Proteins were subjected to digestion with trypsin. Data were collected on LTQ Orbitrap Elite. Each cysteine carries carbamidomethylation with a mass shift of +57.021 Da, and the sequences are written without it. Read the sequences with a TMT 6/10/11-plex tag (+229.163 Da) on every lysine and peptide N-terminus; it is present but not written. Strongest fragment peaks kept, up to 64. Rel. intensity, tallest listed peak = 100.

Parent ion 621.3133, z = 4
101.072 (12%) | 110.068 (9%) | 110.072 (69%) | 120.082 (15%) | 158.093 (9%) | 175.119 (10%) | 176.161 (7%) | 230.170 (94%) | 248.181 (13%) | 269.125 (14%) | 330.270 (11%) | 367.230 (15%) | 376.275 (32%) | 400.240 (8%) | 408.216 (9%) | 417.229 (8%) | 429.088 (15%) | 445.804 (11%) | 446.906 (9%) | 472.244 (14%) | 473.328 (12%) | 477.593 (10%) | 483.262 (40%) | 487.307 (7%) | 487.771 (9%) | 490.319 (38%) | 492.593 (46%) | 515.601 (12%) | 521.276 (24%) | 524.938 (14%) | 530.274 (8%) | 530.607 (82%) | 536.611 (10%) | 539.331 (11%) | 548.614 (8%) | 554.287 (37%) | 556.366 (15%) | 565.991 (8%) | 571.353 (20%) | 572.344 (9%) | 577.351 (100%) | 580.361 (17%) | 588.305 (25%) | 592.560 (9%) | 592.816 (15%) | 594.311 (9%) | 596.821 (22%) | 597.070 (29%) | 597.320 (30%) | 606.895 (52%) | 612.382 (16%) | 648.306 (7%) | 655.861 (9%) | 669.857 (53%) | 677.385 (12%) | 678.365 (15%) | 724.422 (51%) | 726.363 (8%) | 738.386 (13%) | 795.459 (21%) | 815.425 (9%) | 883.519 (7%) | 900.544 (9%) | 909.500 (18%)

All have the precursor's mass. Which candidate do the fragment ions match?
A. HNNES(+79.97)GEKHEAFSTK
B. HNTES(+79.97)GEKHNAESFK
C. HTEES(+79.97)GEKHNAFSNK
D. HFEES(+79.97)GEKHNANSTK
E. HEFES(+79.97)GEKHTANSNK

Answer: C
Compare the matched b and y ions: 2 for A, 2 for B, 9 for C, 2 for D and 4 for E.

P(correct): 98%
Peaks accounted for: [(577.351, "y3"), (230.170, "intact tag"), (110.072, "immonium H"), (669.857, "b8-H3PO4^2"), (724.422, "y4"), (490.319, "y2"), (376.275, "y1"), (597.320, "b3"), (597.070, "prec-H3PO4^4 13C"), (596.821, "prec-H3PO4^4"), (795.459, "y5"), (909.500, "y6"), (120.082, "immonium F"), (367.230, "b1"), (738.386, "b9-H3PO4^2"), (726.363, "b4")]